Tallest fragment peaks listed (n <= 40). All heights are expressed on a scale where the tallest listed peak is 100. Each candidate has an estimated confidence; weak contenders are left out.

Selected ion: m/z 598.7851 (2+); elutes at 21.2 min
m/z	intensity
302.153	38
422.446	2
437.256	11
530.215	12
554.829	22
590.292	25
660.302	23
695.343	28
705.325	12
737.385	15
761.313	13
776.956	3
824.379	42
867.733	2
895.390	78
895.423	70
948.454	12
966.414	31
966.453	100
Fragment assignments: 437.256 = y3 +YVR | 695.343 = y5 +EE | 824.379 = y6 +E | 895.423 = y7 +A | 966.453 = y8 +A | 302.153 = b3 +MVA | 948.454 = y8-18
Putative peptide: MVAAEEEYVR (99%)
Modifications: none
Calculated monoisotopic mass: 1195.5543 Da
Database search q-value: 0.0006
Protein's organism: Chlamydomonas reinhardtii
Neutral mass: 1195.556 Da
Residues whose order the peaks leave open: M1-V2, Y8-R10

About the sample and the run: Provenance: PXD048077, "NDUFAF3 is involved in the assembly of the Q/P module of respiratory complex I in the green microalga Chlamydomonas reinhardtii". Sample organism: Chlamydomonas reinhardtii. The study asks how mitochondrial complex I, including the ferredoxin bridge and carbonic anhydrase domain, is assembled in Chlamydomonas reinhardtii, focusing on the assembly factor NDUFAF3. Mitochondria from a strain with C-terminally 3xFLAG-tagged NDUFAF3 were used for anti-FLAG immunoprecipitations, compared with wild-type mitochondria. Protein G immunoprecipitations with or without TYKY antibodies were also run, and interacting proteins were identified by mass spectrometry. Experimental condition: material: purified mitochondria; extract: immunoprecipitation eluate. The proteins were cleaved with trypsin. Note that the instrument was Q Exactive.